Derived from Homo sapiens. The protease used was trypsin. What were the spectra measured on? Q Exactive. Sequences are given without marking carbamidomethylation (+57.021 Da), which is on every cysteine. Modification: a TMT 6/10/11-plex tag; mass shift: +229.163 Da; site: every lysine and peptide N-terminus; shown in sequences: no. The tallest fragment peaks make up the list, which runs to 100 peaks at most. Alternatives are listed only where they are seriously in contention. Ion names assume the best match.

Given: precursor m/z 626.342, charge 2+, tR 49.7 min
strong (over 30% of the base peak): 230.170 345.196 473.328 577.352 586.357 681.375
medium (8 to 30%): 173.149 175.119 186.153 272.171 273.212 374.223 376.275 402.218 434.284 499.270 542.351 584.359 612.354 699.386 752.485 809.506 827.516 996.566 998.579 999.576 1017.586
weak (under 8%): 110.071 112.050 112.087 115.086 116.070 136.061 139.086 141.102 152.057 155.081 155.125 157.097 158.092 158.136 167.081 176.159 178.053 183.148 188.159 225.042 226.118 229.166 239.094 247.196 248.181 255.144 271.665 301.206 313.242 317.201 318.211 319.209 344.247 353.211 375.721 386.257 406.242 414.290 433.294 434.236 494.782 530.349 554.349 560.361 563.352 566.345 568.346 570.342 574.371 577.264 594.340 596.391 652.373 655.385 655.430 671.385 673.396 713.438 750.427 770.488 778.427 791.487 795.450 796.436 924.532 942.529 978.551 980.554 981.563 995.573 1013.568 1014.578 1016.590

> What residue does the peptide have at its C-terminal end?
K, that is, lysine.

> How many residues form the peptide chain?
Residues: 7.

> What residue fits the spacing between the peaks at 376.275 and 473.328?
Taking the difference yields 97.053, in agreement with proline (P), residue mass 97.053.

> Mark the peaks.
376.275: y1
473.328: y2
345.196: b1
402.218: b2
499.270: b3
612.354: b4
542.351: y3-H3PO4
655.430: y4-H3PO4
752.485: y5-H3PO4
809.506: y6-H3PO4
594.340: b4-H2O
681.375: b5-H3PO4
778.427: b6-H3PO4
317.201: a1
374.223: a2
584.359: a4
577.352: prec-H3PO4 2+
155.081: GP internal
230.170: intact tag

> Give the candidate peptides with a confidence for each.
- DGPIS[Phospho]PK (confidence 99%)

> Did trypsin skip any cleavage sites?
None were missed.

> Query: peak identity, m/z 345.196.
m/z 345.196 is b1: the first residue (D), charge 1+.